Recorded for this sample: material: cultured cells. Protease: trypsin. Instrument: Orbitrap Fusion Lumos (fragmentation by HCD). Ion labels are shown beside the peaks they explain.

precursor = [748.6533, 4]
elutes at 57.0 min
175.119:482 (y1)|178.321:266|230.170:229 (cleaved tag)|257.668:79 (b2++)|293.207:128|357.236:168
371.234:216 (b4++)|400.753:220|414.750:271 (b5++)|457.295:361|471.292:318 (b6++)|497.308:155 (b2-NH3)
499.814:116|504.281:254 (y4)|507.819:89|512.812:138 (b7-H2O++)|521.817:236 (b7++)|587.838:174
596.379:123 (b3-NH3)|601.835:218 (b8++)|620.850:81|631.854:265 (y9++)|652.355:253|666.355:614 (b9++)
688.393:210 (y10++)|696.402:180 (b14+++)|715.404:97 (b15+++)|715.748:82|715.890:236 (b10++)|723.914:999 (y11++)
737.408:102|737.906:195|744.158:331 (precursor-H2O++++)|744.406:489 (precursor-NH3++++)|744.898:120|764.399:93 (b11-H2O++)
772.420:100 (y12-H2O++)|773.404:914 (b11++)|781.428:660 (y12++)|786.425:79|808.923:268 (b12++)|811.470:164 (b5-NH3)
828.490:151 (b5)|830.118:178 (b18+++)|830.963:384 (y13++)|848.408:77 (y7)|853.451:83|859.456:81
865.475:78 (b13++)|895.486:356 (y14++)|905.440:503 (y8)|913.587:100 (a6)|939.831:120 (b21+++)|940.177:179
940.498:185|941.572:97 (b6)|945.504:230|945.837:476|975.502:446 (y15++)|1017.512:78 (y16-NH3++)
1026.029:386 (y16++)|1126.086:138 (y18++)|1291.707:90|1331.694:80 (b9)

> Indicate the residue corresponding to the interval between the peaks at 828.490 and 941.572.
The spacing of 113.082 matches leucine or isoleucine (L/I), whose residue mass is 113.084.

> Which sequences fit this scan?
[TMT6plex]-RQVQSLTC[Carbamidomethyl]EVDALK[TMT6plex]GTNESLER (prob. 99%)

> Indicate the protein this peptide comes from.
Vimentin (VIM, P08670), residues 321 to 342.